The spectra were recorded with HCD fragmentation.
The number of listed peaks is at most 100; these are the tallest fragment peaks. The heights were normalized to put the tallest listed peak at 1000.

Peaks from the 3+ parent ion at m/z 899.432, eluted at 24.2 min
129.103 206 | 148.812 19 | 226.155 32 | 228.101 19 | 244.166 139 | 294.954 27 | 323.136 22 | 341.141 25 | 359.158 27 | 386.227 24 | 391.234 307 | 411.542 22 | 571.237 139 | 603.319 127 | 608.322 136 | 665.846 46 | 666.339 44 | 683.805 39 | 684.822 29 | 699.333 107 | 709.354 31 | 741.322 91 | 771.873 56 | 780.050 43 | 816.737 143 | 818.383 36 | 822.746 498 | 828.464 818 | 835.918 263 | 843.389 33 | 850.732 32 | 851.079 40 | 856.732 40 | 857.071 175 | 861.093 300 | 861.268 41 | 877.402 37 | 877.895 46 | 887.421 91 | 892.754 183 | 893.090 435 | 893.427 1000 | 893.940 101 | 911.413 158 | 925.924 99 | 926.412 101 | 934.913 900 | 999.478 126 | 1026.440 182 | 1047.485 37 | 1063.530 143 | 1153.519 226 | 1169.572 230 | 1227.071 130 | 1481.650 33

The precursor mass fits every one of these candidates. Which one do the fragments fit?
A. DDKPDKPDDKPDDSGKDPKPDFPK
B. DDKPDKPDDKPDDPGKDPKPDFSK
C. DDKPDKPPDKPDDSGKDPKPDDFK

Option A. Totals of matched b and y ions: 25 for A, 16 for B and 8 for C.

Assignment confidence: 99%
Assignments: 129.103 [y1-H2O] | 226.155 [y2-H2O] | 244.166 [y2] | 341.141 [b3-H2O] | 359.158 [b3] | 391.234 [y3] | 571.237 [b5] | 603.319 [y5] | 608.322 [y11^2] | 665.846 [y12^2] | 683.805 [b12^2] | 699.333 [b6] | 741.322 [b13^2] | 771.873 [y14^2] | 780.050 [y21^3] | 822.746 [y22^3] | 828.464 [y7] | 835.918 [y15^2] | 861.093 [y23^3] | 877.402 [b16^2] | 893.427 [y16^2] | 911.413 [b8] | 926.412 [b17-NH3^2] | 934.913 [b17^2] | 999.478 [y18^2] | 1026.440 [b9] | 1047.485 [b19^2] | 1063.530 [y19^2] | 1153.519 [b21^2] | 1169.572 [y21^2] | 1227.071 [b22^2] | 1481.650 [b13]